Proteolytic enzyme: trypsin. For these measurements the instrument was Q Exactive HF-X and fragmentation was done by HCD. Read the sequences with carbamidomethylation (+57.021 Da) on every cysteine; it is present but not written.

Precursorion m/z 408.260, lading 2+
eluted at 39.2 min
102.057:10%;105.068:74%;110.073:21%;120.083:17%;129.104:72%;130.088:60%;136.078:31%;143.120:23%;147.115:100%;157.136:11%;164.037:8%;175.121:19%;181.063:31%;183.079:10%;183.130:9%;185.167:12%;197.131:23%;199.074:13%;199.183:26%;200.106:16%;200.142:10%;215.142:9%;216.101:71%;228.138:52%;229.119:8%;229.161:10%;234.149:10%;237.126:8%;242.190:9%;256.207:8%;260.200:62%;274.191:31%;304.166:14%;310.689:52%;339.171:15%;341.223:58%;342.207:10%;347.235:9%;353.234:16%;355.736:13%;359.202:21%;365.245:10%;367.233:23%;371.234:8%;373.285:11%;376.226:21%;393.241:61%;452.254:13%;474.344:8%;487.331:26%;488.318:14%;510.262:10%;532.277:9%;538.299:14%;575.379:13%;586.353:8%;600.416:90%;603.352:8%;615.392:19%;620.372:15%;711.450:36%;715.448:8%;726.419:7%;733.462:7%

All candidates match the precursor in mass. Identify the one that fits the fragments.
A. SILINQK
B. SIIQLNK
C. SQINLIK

C - SQINLIK. The counts of b and y ions that match are 2 for A, 2 for B and 6 for C.

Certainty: 0.99
Peak annotations: 147.115 y1, 600.416 y5, 129.104 y1-H2O, 216.101 b2, 260.200 y2, 130.088 y1-NH3, 341.223 int INL, 711.450 y6-NH3, 487.331 y4, 199.074 b2-NH3, 373.285 y3, 242.190 y2-H2O
Another precursor seems to contribute: RVHINIVEIK/3 at m/z 407.59, with 393.241 b3, 488.318 y4, 620.372 b5, 715.448 y6, 733.462 b6